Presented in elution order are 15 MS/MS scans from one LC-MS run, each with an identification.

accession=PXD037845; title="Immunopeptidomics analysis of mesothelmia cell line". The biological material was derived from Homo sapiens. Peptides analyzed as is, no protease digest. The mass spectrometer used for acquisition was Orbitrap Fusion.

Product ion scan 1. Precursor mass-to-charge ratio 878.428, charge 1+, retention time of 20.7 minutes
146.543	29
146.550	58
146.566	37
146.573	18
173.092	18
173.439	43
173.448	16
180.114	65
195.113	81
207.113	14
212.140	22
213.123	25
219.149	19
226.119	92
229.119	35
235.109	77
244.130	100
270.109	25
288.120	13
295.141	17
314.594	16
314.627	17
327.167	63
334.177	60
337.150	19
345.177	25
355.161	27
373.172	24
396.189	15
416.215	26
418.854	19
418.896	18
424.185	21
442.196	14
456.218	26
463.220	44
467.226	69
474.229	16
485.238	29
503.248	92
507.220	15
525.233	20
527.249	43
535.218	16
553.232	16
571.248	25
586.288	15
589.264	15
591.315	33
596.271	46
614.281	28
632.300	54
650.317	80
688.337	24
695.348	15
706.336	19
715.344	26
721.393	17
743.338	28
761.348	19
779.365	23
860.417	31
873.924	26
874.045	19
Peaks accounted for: [(229.119, "b2"), (416.215, "y4"), (463.220, "b4"), (485.238, "y5-H2O"), (503.248, "y5"), (632.300, "y6-H2O"), (650.317, "y6"), (743.338, "b7-H2O"), (761.348, "b7"), (779.365, "y7"), (860.417, "precursor-H2O")]
Best candidate: VEFSSPNV
Conf.: fairly high, 90%
Mods: none
Bonds covered: 5 of 7
Order taken from the database: S5-N7

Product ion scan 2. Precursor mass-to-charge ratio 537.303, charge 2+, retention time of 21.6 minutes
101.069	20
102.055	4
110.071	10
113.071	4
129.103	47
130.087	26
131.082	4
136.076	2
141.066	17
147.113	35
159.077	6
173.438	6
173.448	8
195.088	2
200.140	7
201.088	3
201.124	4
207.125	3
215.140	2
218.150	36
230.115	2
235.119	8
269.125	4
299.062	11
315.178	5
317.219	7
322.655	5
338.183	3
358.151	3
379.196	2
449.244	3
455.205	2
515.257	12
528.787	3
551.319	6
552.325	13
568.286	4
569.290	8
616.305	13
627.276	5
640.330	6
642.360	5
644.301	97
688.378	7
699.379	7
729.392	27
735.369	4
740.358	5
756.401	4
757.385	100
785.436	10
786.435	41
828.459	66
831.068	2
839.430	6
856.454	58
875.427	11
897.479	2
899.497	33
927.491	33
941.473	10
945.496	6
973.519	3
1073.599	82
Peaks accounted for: [(102.055, "E immonium"), (129.103, "y1-H2O"), (130.087, "y1-NH3"), (147.113, "y1"), (200.140, "y2-H2O"), (201.124, "y2-NH3"), (218.150, "y2"), (230.115, "TQ internal"), (317.219, "y3"), (322.655, "b5 2+"), (379.196, "b6 2+"), (515.257, "b4"), (528.787, "precursor-NH3 2+"), (616.305, "a5"), (627.276, "b5-NH3"), (644.301, "b5"), (729.392, "a6"), (740.358, "b6-NH3"), (757.385, "b6"), (828.459, "a7"), (839.430, "b7-NH3"), (856.454, "b7"), (899.497, "a8"), (927.491, "b8"), (1073.599, "precursor")]
Best candidate: RTQEEIVAK
Conf.: high, 99%
Mods: none
Bonds covered: 5 of 8
Order taken from the database: R1-E4

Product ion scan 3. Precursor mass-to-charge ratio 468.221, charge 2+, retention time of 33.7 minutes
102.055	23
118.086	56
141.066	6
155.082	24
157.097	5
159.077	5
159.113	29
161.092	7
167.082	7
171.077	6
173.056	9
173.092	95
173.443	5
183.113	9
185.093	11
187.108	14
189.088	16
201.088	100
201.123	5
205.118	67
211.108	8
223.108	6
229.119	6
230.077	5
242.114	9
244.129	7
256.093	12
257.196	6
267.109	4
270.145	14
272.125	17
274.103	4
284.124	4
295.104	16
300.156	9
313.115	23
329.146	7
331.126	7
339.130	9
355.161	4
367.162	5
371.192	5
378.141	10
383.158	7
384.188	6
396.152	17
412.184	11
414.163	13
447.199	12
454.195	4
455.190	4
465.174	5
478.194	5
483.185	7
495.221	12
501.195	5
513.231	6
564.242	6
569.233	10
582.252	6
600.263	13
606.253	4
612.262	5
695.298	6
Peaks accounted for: [(102.055, "E immonium"), (118.086, "y1"), (141.066, "GT-H2O internal"), (157.097, "VG internal"), (159.077, "GT internal"), (161.092, "TS-CO internal"), (171.077, "TS-H2O internal"), (173.056, "GD internal"), (173.092, "a2"), (187.108, "y2-H2O"), (189.088, "TS internal"), (201.088, "b2"), (201.123, "EV-CO internal"), (205.118, "y2"), (211.108, "EV-H2O internal"), (229.119, "EV internal"), (230.077, "GDG internal"), (256.093, "DGT-H2O internal"), (272.125, "VGD internal"), (274.103, "DGT internal"), (300.156, "b3"), (329.146, "VGDG internal"), (331.126, "GDGT internal"), (454.195, "b5-H2O"), (612.262, "b7-H2O")]
Best candidate: AEVGDGTTSV
Conf.: fairly high, 90%
Mods: none
Bonds covered: 4 of 9
Order taken from the database: A1-E2, G4-T8

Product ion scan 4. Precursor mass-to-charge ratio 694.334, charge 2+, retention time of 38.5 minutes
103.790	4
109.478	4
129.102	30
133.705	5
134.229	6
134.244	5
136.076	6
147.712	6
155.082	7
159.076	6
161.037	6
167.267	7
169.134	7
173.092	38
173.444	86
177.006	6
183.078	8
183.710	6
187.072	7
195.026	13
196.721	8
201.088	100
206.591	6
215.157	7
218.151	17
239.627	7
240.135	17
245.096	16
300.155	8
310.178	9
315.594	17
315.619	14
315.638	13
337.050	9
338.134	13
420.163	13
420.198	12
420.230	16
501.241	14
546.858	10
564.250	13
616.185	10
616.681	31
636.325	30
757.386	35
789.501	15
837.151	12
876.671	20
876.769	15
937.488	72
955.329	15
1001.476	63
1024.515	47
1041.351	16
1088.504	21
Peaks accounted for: [(136.076, "Y immonium"), (173.092, "a2"), (183.078, "b2-H2O"), (201.088, "b2"), (300.155, "b3"), (310.178, "y2"), (501.241, "y8 2+"), (564.250, "PM(ox)YGV internal"), (757.386, "y6"), (1001.476, "y8"), (1024.515, "y9-CH4SO"), (1088.504, "y9")]
Best candidate: AEVSPM(ox)YGVQKY
Conf.: fairly high, 90%
Mods: oxidation on M6
Bonds covered: 5 of 11
Order taken from the database: A1-E2, P5-M6, Y7-Q10, K11-Y12

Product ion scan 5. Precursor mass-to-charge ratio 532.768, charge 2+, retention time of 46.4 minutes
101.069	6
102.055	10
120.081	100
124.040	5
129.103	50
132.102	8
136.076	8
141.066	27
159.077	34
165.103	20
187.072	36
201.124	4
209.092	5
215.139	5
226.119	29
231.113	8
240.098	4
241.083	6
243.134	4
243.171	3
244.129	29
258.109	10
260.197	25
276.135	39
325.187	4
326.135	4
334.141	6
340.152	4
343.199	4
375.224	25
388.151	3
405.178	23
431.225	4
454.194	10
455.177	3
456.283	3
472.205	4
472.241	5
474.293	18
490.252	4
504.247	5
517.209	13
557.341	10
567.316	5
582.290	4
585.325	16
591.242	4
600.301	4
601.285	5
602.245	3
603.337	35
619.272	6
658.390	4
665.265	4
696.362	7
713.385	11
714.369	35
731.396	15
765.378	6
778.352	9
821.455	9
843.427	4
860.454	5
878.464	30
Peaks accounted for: [(102.055, "E immonium"), (120.081, "F immonium"), (132.102, "y1"), (159.077, "a2"), (187.072, "b2"), (240.098, "QE-H2O internal"), (243.171, "y2-NH3"), (244.129, "DK internal"), (258.109, "QE internal"), (260.197, "y2"), (276.135, "FQ internal"), (334.141, "b3"), (343.199, "VDK internal"), (375.224, "y3"), (405.178, "EFQ internal"), (431.225, "y7-NH3 2+"), (456.283, "y4-H2O"), (472.205, "QEVD internal"), (472.241, "EVDK internal"), (474.293, "y4"), (504.247, "FQEV internal"), (585.325, "y5-H2O"), (591.242, "b5"), (603.337, "y5"), (713.385, "y6-H2O"), (714.369, "y6-NH3"), (731.396, "y6"), (860.454, "y7-H2O"), (878.464, "y7")]
Best candidate: GEFQEVDKI
Conf.: high, 99%
Mods: none
Bonds covered: 7 of 8
Order taken from the database: G1-E2

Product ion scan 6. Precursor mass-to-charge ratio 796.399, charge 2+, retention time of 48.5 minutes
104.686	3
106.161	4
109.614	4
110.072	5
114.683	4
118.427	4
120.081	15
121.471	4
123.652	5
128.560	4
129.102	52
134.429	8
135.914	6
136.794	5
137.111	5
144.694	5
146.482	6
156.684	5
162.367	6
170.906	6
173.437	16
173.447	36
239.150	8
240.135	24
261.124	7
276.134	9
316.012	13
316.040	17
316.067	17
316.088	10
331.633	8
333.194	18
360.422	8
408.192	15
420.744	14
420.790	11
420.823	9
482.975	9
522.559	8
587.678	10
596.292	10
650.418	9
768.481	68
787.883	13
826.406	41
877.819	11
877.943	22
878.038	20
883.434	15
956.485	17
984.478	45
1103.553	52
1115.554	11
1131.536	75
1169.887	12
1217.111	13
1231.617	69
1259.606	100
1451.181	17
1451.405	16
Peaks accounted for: [(120.081, "F immonium"), (333.194, "y2"), (787.883, "precursor-NH3 2+"), (826.406, "b8"), (883.434, "b9"), (956.485, "a10"), (984.478, "b10"), (1103.553, "a11"), (1131.536, "b11"), (1231.617, "a12"), (1259.606, "b12")]
Best candidate: VETRPAGDGTFQKW
Conf.: fairly high, 90%
Mods: none
Bonds covered: 5 of 13
Order taken from the database: V1-D8, K13-W14

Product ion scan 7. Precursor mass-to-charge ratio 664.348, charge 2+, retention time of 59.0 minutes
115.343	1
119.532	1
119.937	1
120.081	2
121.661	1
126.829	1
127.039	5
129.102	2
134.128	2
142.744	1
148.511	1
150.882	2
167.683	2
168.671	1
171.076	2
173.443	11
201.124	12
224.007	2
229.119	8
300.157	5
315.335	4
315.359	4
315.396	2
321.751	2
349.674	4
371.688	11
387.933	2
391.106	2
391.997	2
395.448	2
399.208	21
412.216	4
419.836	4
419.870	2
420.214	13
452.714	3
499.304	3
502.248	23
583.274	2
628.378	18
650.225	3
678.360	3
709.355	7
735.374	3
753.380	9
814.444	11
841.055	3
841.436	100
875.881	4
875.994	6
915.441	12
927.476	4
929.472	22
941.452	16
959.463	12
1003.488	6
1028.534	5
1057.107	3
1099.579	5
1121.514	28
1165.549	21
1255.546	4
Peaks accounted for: [(201.124, "a2"), (229.119, "b2"), (300.157, "b3"), (399.208, "y8-NH3 2+"), (628.378, "y6"), (814.444, "y8"), (929.472, "y9"), (1028.534, "y10"), (1099.579, "y11")]
Best candidate: DIAVDGEPLGRVS
Conf.: fairly high, 90%
Mods: none
Bonds covered: 5 of 12
Order taken from the database: D1-I2, G6-E7, P8-S13

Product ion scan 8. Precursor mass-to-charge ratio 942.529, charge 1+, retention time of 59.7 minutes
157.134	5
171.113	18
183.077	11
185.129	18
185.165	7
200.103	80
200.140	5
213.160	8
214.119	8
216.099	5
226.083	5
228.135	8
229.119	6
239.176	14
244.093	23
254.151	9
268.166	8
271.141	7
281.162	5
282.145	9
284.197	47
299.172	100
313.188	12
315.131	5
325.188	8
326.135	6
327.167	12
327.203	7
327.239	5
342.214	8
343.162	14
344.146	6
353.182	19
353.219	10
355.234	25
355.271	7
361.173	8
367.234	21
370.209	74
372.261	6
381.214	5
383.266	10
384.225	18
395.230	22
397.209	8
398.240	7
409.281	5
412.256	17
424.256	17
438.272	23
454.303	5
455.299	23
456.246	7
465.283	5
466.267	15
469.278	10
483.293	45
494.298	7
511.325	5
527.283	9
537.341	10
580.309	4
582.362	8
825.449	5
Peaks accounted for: [(200.103, "b2"), (229.119, "y2-H2O"), (284.197, "VAL internal"), (299.172, "b3"), (327.203, "LVN internal"), (342.214, "a4"), (343.162, "y3-H2O"), (353.182, "b4-NH3"), (361.173, "y3"), (370.209, "b4"), (383.266, "VALV internal"), (398.240, "ALVN internal"), (412.256, "QVAL internal"), (455.299, "a5"), (456.246, "LVNE internal"), (465.283, "b5-H2O"), (466.267, "b5-NH3"), (483.293, "b5"), (582.362, "b6"), (825.449, "b8")]
Best candidate: AQVALVNEV
Conf.: high, 99%
Mods: none
Bonds covered: 6 of 8
Order taken from the database: A1-Q2, N7-E8

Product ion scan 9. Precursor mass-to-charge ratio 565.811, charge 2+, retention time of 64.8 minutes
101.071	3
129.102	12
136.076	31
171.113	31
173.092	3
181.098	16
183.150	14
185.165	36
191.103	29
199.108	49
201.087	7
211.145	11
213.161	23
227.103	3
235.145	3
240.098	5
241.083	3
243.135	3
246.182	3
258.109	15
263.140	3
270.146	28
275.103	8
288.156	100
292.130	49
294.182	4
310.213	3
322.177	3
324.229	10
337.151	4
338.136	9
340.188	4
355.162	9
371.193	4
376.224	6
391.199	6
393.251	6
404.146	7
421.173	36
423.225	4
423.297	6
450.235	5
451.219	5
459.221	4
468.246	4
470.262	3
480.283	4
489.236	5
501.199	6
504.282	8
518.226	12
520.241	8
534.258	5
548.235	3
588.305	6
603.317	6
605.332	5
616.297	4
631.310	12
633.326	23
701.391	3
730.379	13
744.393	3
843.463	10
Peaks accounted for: [(101.071, "Q immonium"), (136.076, "Y immonium"), (171.113, "PT-CO internal"), (173.092, "y2-H2O"), (181.098, "PT-H2O internal"), (183.150, "PI-CO internal"), (185.165, "a2"), (191.103, "y2"), (199.108, "PT internal"), (211.145, "PI internal"), (213.161, "b2"), (227.103, "EP internal"), (235.145, "VY-CO internal"), (240.098, "QE-H2O internal"), (258.109, "QE internal"), (263.140, "VY internal"), (270.146, "y3-H2O"), (288.156, "y3"), (292.130, "YQ internal"), (322.177, "EPI-H2O internal"), (337.151, "QEP-H2O internal"), (340.188, "EPI internal"), (355.162, "QEP internal"), (376.224, "b3"), (391.199, "VYQ internal"), (421.173, "YQE internal"), (468.246, "QEPI internal"), (480.283, "y5-H2O"), (504.282, "b4"), (518.226, "YQEP internal"), (520.241, "VYQE internal"), (605.332, "a5"), (616.297, "b5-NH3"), (633.326, "b5"), (730.379, "b6"), (843.463, "b7")]
Best candidate: LVYQEPIPTA
Conf.: high, 98%
Mods: none
Bonds covered: 7 of 9
Order taken from the database: L1-V2, T9-A10

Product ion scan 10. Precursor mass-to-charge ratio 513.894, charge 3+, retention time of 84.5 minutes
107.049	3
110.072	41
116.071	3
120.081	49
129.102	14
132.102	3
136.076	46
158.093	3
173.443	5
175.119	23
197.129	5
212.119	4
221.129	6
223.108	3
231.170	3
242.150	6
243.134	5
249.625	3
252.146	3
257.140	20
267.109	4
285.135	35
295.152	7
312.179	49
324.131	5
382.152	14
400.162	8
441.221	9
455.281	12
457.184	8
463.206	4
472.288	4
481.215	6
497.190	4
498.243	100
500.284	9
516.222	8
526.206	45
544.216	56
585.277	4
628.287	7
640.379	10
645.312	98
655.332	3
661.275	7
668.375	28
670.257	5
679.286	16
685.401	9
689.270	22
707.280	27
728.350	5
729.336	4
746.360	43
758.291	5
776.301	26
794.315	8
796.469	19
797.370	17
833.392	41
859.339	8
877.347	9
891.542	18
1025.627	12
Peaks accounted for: [(110.072, "H immonium"), (120.081, "F immonium"), (136.076, "Y immonium"), (158.093, "y1-NH3"), (175.119, "y1"), (249.625, "y4 2+"), (257.140, "a2"), (267.109, "EH internal"), (285.135, "b2"), (295.152, "y2-NH3"), (312.179, "y2"), (324.131, "GEH internal"), (382.152, "b3-H2O"), (400.162, "b3"), (441.221, "y3"), (457.184, "b4"), (481.215, "y4-NH3"), (498.243, "y4"), (516.222, "a5"), (526.206, "b5-H2O"), (544.216, "b5"), (628.287, "y5-NH3"), (645.312, "y5"), (679.286, "a6"), (689.270, "b6-H2O"), (707.280, "b6"), (728.350, "y6-H2O"), (729.336, "y6-NH3"), (746.360, "y6"), (776.301, "b7-H2O"), (794.315, "b7"), (833.392, "y7"), (877.347, "b8-H2O")]
Best candidate: HFDGSYSTFGEHR
Conf.: high, 99%
Mods: none
Bonds covered: 11 of 12
Order taken from the database: H1-F2

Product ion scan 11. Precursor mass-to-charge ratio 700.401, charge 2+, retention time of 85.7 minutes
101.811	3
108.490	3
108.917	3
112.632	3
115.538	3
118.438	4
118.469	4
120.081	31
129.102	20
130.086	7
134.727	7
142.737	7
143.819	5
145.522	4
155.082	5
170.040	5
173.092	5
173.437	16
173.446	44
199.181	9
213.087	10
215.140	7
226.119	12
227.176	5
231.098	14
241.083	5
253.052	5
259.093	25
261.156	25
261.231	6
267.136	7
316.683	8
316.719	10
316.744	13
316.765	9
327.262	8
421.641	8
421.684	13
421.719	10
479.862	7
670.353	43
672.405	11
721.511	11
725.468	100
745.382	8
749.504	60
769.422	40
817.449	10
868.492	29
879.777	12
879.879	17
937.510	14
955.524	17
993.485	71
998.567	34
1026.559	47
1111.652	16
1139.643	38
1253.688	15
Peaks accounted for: [(129.102, "y1-H2O"), (130.086, "y1-NH3"), (261.156, "y2"), (670.353, "b6"), (769.422, "b7"), (868.492, "b8"), (937.510, "b9-H2O"), (955.524, "b9"), (998.567, "a10"), (1026.559, "b10"), (1111.652, "a11"), (1139.643, "b11"), (1253.688, "b12")]
Best candidate: RVIEGDVVSALNK
Conf.: high, 99%
Mods: none
Bonds covered: 7 of 12
Order taken from the database: R1-D6

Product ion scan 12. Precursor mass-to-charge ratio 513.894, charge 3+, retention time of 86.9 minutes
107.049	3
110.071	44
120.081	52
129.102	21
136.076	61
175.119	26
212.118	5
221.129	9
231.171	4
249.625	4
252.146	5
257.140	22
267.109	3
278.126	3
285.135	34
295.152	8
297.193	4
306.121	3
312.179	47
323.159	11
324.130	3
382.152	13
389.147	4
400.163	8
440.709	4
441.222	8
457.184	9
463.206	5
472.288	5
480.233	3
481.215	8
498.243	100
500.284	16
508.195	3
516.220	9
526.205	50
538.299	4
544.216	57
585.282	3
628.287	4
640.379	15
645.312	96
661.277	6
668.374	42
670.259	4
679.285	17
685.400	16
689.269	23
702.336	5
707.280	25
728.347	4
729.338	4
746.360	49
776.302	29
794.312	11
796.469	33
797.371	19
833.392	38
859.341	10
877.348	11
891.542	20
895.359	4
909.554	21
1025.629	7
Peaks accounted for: [(110.071, "H immonium"), (120.081, "F immonium"), (136.076, "Y immonium"), (175.119, "y1"), (249.625, "y4 2+"), (257.140, "a2"), (267.109, "EH internal"), (285.135, "b2"), (295.152, "y2-NH3"), (306.121, "GEH-H2O internal"), (312.179, "y2"), (323.159, "y5 2+"), (324.130, "GEH internal"), (382.152, "b3-H2O"), (400.163, "b3"), (441.222, "y3"), (457.184, "b4"), (480.233, "y4-H2O"), (481.215, "y4-NH3"), (498.243, "y4"), (516.220, "a5"), (526.205, "b5-H2O"), (544.216, "b5"), (628.287, "y5-NH3"), (645.312, "y5"), (679.285, "a6"), (689.269, "b6-H2O"), (707.280, "b6"), (728.347, "y6-H2O"), (729.338, "y6-NH3"), (746.360, "y6"), (776.302, "b7-H2O"), (794.312, "b7"), (833.392, "y7"), (877.348, "b8-H2O"), (895.359, "b8")]
Best candidate: HFDGSYSTFGEHR
Conf.: high, 99%
Mods: none
Bonds covered: 11 of 12
Order taken from the database: H1-F2

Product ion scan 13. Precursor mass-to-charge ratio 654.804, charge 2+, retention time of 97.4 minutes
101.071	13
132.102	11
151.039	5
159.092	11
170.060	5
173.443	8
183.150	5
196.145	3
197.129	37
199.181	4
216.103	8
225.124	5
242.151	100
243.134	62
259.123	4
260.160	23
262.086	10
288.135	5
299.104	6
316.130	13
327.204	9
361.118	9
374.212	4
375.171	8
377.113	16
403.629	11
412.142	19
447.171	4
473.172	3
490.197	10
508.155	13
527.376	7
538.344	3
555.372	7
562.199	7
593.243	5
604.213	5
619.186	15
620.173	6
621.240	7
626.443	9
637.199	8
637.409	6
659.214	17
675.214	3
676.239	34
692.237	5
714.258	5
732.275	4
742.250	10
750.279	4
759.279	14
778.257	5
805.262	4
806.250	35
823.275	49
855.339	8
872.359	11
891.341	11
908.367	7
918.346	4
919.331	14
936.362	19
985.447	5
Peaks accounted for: [(101.071, "Q immonium"), (132.102, "y1"), (159.092, "W immonium"), (242.151, "y2-H2O"), (243.134, "y2-NH3"), (260.160, "y2"), (288.135, "a2"), (316.130, "b2"), (361.118, "MDN internal"), (374.212, "M(ox)LI internal"), (375.171, "NM(ox)L internal"), (377.113, "DNM(ox) internal"), (447.171, "b3"), (490.197, "DNM(ox)L internal"), (508.155, "MDNM(ox) internal"), (562.199, "b4"), (659.214, "b5-NH3"), (676.239, "b5"), (759.279, "b6-CH4SO"), (805.262, "b6-H2O"), (806.250, "b6-NH3"), (823.275, "b6"), (872.359, "b7-CH4SO"), (908.367, "a7"), (918.346, "b7-H2O"), (919.331, "b7-NH3"), (936.362, "b7"), (985.447, "b8-CH4SO")]
Best candidate: WEMDNM(ox)LIQI
Conf.: high, 99%
Mods: oxidation on M6
Bonds covered: 8 of 9
Order taken from the database: W1-E2

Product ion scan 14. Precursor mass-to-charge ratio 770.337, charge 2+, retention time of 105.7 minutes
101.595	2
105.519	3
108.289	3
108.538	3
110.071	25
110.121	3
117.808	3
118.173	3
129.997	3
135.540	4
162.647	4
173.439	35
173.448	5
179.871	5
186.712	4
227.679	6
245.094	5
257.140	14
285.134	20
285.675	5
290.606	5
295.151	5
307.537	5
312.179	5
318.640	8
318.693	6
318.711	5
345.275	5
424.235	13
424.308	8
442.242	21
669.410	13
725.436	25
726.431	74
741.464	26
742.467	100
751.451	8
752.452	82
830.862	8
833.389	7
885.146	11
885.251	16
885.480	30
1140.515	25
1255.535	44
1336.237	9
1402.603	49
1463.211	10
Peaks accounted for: [(110.071, "H immonium"), (257.140, "a2"), (285.134, "b2"), (295.151, "y2-NH3"), (312.179, "y2"), (833.389, "y7"), (1140.515, "y10"), (1255.535, "y11"), (1402.603, "y12")]
Best candidate: HFDGSYSTFGEHR
Conf.: fairly high, 90%
Mods: none
Bonds covered: 5 of 12
Order taken from the database: G4-Y6, S7-E11, H12-R13

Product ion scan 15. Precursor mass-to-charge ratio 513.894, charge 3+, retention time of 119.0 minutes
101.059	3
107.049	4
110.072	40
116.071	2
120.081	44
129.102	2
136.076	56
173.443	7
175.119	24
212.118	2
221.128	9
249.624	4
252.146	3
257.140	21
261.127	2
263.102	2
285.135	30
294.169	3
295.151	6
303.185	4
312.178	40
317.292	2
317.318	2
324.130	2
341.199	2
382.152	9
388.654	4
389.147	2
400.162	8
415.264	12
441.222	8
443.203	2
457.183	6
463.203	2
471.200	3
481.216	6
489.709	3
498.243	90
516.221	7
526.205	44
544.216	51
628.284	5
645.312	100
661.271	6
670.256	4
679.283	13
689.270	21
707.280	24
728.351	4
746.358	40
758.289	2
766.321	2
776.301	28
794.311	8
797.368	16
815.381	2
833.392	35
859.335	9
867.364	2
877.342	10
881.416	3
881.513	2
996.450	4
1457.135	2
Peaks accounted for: [(110.072, "H immonium"), (120.081, "F immonium"), (136.076, "Y immonium"), (175.119, "y1"), (249.624, "y4 2+"), (257.140, "a2"), (263.102, "FD internal"), (285.135, "b2"), (294.169, "y2-H2O"), (295.151, "y2-NH3"), (312.178, "y2"), (324.130, "GEH internal"), (382.152, "b3-H2O"), (388.654, "b7-H2O 2+"), (400.162, "b3"), (441.222, "y3"), (457.183, "b4"), (471.200, "FGEH internal"), (481.216, "y4-NH3"), (498.243, "y4"), (516.221, "a5"), (526.205, "b5-H2O"), (544.216, "b5"), (628.284, "y5-NH3"), (645.312, "y5"), (679.283, "a6"), (689.270, "b6-H2O"), (707.280, "b6"), (728.351, "y6-H2O"), (746.358, "y6"), (766.321, "a7"), (776.301, "b7-H2O"), (794.311, "b7"), (815.381, "y7-H2O"), (833.392, "y7"), (877.342, "b8-H2O"), (996.450, "y8")]
Best candidate: HFDGSYSTFGEHR
Conf.: high, 99%
Mods: none
Bonds covered: 11 of 12
Order taken from the database: H1-F2